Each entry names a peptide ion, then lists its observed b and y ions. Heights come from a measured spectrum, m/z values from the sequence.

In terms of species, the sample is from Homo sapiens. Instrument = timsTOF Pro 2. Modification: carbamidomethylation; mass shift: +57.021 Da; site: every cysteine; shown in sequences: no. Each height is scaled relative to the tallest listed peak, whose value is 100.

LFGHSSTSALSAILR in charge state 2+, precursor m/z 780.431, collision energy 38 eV
288.20 61 y2
318.18 17 b3
455.24 52 b4
472.32 93 y4
542.27 69 b5
559.36 52 y5
629.30 60 b6
672.44 28 y6
730.35 27 b7
743.48 29 y7
817.38 88 b8
830.51 78 y8
888.42 71 b9
931.56 58 y9
1001.51 40 b10
1018.59 100 y10
1105.62 99 y11
1159.57 55 b12
1242.68 12 y12
1299.70 48 y13
1385.74 12 b14

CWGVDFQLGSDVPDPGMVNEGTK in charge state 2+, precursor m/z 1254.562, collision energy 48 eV
404.14 100 b3
503.21 90 b4
765.30 63 b6
1006.45 38 b8
1144.53 29 y11
1265.53 44 b11
1502.68 81 y15

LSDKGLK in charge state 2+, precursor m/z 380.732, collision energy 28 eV
260.20 86 y2
317.22 100 y3
445.31 88 y4
501.27 74 b5
560.34 19 y5
647.37 96 y6

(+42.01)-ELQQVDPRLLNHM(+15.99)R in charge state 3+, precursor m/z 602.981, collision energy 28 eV
413.20 42 b3
478.27 8 y7²⁺
526.79 100 y8²⁺
617.84 18 b10²⁺
686.34 27 y5
743.39 8 b12²⁺
818.44 7 y13²⁺
955.53 29 y7
1052.58 54 y8

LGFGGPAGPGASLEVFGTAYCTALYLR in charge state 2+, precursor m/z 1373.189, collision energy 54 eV
451.27 17 y3
600.31 100 b7
635.39 83 y5
657.34 97 b8
882.45 19 b11
896.47 17 y7
1211.61 17 b14
1457.74 17 b16

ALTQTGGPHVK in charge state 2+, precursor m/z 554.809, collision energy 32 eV
246.18 10 y2
286.18 7 b3
383.24 13 y3
480.29 17 y4
515.28 13 b5
537.31 18 y5
594.34 90 y6
629.33 6 b7
695.38 100 y7
823.44 22 y8
863.44 6 b9
924.49 51 y9
962.51 4 b10
1037.57 3 y10

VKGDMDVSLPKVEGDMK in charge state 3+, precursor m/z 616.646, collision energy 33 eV
228.17 54 b2
278.15 93 y2
285.19 19 b3
400.22 87 b4
450.20 99 y4
452.23 100 y8²⁺
579.24 67 y5
646.29 17 b6
678.31 33 y6
724.86 51 y13²⁺
806.41 17 y7
810.88 29 y15²⁺
903.46 93 y8
945.47 37 b9
1016.54 31 y9
1103.58 34 y10
1170.62 74 b11

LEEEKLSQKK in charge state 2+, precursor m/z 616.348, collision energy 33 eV
243.13 60 b2
275.21 16 y2
372.18 59 b3
403.27 97 y3
490.30 32 y4
501.22 85 b4
603.38 63 y5
629.31 17 b5
731.48 100 y6
742.40 17 b6
829.43 75 b7
860.52 40 y7
957.49 13 b8
989.56 49 y8
1085.58 81 b9
1118.61 53 y9

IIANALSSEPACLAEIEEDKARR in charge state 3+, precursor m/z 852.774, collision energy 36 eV
412.26 76 b4
483.29 74 b5
530.35 77 y4
596.38 33 b6
645.38 20 y5
829.42 100 y14²⁺
937.46 32 y16²⁺
980.97 91 y17²⁺
1037.52 36 y18²⁺
1073.03 77 y19²⁺
1130.06 62 y20²⁺
1165.57 82 y21²⁺

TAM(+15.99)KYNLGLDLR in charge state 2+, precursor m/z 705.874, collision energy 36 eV
288.20 67 y2
448.22 27 b4
516.31 21 y4
573.34 31 y5
611.29 20 b5
686.42 54 y6
725.33 10 b6
800.46 72 y7
838.41 20 b7
963.53 50 y8
1091.62 100 y9
1123.55 10 b10
1238.66 11 y10